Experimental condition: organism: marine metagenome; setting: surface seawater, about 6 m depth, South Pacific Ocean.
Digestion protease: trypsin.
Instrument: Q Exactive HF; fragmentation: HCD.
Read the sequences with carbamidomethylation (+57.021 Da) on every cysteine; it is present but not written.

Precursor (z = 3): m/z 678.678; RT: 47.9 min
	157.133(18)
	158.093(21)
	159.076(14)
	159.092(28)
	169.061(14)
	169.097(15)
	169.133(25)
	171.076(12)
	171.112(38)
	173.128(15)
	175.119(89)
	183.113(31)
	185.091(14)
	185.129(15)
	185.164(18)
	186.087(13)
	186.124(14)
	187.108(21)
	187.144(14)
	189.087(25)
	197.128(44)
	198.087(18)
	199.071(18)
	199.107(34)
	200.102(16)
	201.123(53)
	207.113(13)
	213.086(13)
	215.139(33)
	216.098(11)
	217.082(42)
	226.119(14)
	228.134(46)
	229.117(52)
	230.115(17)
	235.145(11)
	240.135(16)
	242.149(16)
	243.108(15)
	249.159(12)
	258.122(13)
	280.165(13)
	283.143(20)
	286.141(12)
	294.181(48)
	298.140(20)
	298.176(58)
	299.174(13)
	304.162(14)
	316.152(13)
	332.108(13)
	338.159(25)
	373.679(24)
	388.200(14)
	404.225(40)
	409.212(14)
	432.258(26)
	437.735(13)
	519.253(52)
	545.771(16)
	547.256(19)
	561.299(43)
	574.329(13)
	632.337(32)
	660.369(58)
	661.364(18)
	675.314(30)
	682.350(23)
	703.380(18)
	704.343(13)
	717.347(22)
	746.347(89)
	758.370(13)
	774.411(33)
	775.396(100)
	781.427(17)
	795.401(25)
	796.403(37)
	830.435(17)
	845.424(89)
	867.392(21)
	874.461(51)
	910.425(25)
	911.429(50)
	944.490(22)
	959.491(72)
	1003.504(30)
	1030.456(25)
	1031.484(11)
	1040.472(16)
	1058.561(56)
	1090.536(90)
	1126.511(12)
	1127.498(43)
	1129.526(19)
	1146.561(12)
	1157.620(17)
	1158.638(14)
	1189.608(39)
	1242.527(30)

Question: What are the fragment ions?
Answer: y1-NH3 (158.093), b2-NH3 (169.097), y1 (175.119), b2 (186.124), b3-H2O (283.143), int. VSE-H2O (298.140), int. VQA (299.174), y2 (304.162), int. VSE (316.152), b6²⁺ (338.159), b7²⁺ (373.679), y6²⁺ (388.200), y3 (432.258), y7²⁺ (437.735), y9²⁺ (545.771), b5 (547.256), y4 (561.299), y5 (660.369), b6 (675.314), b7-CH4SO (682.350), b7 (746.347), y6-NH3 (758.370), y6 (775.396), b8 (845.424), y7 (874.461), b9 (944.490), y8 (1003.504), y9 (1090.536), y10 (1189.608)

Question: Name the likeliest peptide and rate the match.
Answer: KGDM[Oxidation]VQAVVSEVDVEKER
Chance of being right: 99%

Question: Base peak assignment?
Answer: Ion y6 is the peak at m/z 775.396: the last 6 residues (DVEKER), charge 1+.

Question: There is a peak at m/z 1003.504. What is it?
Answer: mz=1003.504; ion=y8; description=the last 8 residues (EVDVEKER), charge 1+

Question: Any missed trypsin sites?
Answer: Missed after K1 and K16; count 2.

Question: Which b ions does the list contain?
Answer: b2, b5, b6, b7, b8 and b9.